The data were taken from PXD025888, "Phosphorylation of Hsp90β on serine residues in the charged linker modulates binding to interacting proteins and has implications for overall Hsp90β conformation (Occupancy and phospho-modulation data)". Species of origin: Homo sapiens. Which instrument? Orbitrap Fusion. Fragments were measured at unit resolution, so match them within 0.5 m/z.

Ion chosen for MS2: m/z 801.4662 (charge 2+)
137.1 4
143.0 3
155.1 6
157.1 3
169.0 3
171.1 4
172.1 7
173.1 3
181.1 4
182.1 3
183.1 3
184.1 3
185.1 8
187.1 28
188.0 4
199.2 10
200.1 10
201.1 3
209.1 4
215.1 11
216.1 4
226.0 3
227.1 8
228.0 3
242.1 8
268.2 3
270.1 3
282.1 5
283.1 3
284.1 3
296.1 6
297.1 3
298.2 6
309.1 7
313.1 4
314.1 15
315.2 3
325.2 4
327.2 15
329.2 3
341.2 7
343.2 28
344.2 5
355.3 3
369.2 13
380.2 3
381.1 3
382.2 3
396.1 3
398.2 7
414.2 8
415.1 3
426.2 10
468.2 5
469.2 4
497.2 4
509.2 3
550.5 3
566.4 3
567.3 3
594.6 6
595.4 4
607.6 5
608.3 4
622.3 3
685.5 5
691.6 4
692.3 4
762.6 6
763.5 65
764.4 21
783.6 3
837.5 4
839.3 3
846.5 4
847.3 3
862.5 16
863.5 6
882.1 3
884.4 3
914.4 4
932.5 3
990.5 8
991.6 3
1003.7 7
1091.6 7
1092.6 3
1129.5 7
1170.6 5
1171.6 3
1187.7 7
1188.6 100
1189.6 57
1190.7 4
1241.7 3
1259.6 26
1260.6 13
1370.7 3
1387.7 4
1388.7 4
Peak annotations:
m/z 1188.6: y11
m/z 763.5: y7
m/z 1189.6: y11 M+1
m/z 187.1: a2
m/z 343.2: b3
m/z 1259.6: y12
m/z 764.4: y7 M+1
m/z 862.5: y8
m/z 1260.6: y12 M+1
m/z 369.2: y3
m/z 215.1: b2
m/z 414.2: b4
m/z 990.5: y9
m/z 185.1: y1
m/z 1091.6: y10
m/z 863.5: y8 M+1
m/z 1170.6: y11-H2O
m/z 282.1: y2
m/z 468.2: y4
m/z 325.2: b3-H2O
m/z 1388.7: y13 M+1
m/z 1387.7: y13
m/z 991.6: y9 M+1
m/z 567.3: y5
m/z 1370.7: y13-NH3
m/z 415.1: b4 M+1
m/z 396.1: b4-H2O
m/z 1092.6: y10 M+1
m/z 1241.7: y12-H2O
Candidate sequences:
1) TIQAPTQVPVVVSPR(+10.01), almost certain
Modified residues: a heavy SILAC label on R15
Chemical formula: C65[13C]6H122N16[15N]4O21
Precursor error: +0.1 ppm
Matched intensity: 58%
Neutral mass: 1600.918 Da
Order taken from the database: T1-I2, P9-V10